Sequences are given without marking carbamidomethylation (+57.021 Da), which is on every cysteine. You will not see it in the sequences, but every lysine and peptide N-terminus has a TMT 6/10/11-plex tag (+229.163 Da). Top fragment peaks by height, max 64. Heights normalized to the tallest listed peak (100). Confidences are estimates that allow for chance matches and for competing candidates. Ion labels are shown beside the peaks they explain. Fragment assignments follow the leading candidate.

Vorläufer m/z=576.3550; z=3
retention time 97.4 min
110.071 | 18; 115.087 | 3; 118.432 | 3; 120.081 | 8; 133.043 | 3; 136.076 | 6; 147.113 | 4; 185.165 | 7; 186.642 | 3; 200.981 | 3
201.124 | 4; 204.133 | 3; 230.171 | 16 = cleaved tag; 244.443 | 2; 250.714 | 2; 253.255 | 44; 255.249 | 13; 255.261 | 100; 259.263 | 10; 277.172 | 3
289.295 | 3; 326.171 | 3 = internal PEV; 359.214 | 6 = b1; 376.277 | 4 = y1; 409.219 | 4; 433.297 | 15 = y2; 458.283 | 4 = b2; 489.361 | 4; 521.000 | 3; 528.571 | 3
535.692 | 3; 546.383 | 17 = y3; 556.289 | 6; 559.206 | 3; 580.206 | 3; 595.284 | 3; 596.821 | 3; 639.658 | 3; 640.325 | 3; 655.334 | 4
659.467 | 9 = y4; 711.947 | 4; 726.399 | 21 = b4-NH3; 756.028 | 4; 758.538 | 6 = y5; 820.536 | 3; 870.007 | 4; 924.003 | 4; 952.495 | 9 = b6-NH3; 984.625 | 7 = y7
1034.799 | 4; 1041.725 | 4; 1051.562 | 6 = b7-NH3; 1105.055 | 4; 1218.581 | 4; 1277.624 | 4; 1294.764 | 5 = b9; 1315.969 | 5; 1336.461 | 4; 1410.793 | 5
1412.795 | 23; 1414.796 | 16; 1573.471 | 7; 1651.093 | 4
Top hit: EVERPEVILGK [confident]
Chemical formula: C72[13C]8H137N17[15N]2O22
Theoretical neutral mass: 1726.0395 Da
Precursor mass error: +2.1 ppm
Share of listed intensity explained: 25%
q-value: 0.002
Protein: Hemicentin (MGAL_10B080493, A0A8B6D6P0)
Location: 563-573
Taxon: Mytilus galloprovincialis
Stretches of unproven order: E3-R4, P5-E6

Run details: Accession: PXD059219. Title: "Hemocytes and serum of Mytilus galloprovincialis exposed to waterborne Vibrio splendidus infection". Sample from Mytilus galloprovincialis. Protein cleavage by trypsin. The peptides were measured on LTQ Orbitrap Elite.